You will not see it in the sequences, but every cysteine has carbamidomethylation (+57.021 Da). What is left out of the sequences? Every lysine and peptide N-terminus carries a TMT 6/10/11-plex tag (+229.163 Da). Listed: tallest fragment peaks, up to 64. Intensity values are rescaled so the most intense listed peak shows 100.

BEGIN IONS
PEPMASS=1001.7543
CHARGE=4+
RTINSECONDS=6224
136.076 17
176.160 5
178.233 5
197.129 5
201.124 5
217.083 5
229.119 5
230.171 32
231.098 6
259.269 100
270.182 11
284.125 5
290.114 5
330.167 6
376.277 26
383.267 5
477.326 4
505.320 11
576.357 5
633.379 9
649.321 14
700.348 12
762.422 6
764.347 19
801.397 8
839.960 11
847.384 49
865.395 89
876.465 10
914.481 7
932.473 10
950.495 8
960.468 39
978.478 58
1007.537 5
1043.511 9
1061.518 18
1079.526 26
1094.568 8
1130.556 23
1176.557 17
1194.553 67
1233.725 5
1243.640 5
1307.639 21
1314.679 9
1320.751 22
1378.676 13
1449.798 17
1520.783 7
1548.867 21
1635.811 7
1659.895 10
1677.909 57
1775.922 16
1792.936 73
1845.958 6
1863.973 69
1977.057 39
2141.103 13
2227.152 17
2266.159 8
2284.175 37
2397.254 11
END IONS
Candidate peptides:
1. GM[Oxidation]SQDTITDLATEIGSYLANEVESKNEQEK, probability 0.90
Modifications: oxidation on M2
Precursor mass error: -7.7 ppm
Matched intensity: 60%
Backbone bonds with an ion: 18 of 29
From protein: Uncharacterized protein YmfJ (ymfJ, O31768)
Protein's organism: Bacillus subtilis
Stretches of unproven order: G1-Q4, T12-N20
Ion assignments:
865.40: b6
1194.55: b9
978.48: b7
1677.91: y10
847.38: b6-H2O
960.47: b7-H2O
230.17: cleaved tag
376.28: y1
1079.53: b8
1130.56: b9-CH4SO
1320.75: y7
1307.64: b10
1548.87: y9
764.35: b5
1061.52: b8-H2O
136.08: immonium Y
1449.80: y8
649.32: b4
1378.68: b11
700.35: b5-CH4SO
505.32: y2
1659.90: y10-H2O
876.47: y5
1314.68: b11-CH4SO
633.38: y3
2266.16: y16-NH3
801.40: b6-CH4SO
914.48: b7-CH4SO
762.42: y4
1845.96: y12-NH3
231.10: internal TE
330.17: internal DTI
1233.73: y6
217.08: internal DT
201.12: internal DL-CO
1243.64: b10-CH4SO
229.12: internal DL

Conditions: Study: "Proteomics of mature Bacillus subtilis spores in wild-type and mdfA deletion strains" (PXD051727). organism=Bacillus subtilis PY79. Experimental condition: strain: PY79; material: mature spores; extract: high pH reversed-phase peptide fraction; fraction: 3. Proteolysis was carried out with trypsin. The measurements were made on Orbitrap Fusion.